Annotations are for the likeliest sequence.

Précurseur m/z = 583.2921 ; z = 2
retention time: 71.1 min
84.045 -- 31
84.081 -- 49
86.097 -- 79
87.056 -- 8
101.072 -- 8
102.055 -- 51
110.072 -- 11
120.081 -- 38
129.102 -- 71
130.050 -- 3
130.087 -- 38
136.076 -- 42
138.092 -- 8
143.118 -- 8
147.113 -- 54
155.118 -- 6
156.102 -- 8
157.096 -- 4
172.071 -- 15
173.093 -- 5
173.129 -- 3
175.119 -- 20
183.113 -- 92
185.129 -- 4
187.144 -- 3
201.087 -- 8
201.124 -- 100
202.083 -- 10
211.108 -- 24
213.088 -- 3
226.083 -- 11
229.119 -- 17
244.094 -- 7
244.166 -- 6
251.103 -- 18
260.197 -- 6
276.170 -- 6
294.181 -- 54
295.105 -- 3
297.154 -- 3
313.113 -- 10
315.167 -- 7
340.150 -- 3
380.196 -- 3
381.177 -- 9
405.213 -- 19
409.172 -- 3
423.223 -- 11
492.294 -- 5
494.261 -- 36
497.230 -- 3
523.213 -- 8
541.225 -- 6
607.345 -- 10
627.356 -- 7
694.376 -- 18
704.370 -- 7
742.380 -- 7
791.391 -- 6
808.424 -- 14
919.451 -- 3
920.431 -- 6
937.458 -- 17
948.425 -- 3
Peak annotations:
y1	147.113
y2	294.181
y3	423.223
y4	494.261
y5	607.345
y6	694.376
y7	808.424
y8	937.458
b2	229.119
y1-H2O	129.102
y1-NH3	130.087
y2-H2O	276.170
y3-H2O	405.213
y7-NH3	791.391
y8-H2O	919.451
y8-NH3	920.431
b2-H2O	211.108
b3-H2O	340.150
b5-H2O	541.225
a1	102.055
a2	201.124
internal-AE-CO	173.093
internal-IA	185.129
internal-AE	201.087
internal-NS	202.083
internal-EN-H2O	226.083
internal-EN	244.094
internal-NSI-H2O	297.154
internal-NSI	315.167
imm(E-H2O)	84.045
imm(K-NH3)	84.081
imm(L/I)	86.097
imm(N)	87.056
imm(F)	120.081
Proposed peptide: EVENSIAEFK
Certainty: almost certain
Formula: C51H80N12O19
Calculated monoisotopic mass: 1164.5663 Da
Mass error: +2.9 ppm
Intensity explained: 71%
Backbone bonds with an ion: 8 of 9
Observed mass: 1164.570 Da

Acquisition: Organism of origin: Glycine max. Proteins were digested with trypsin. The experiment used Q Exactive HF as its mass spectrometer.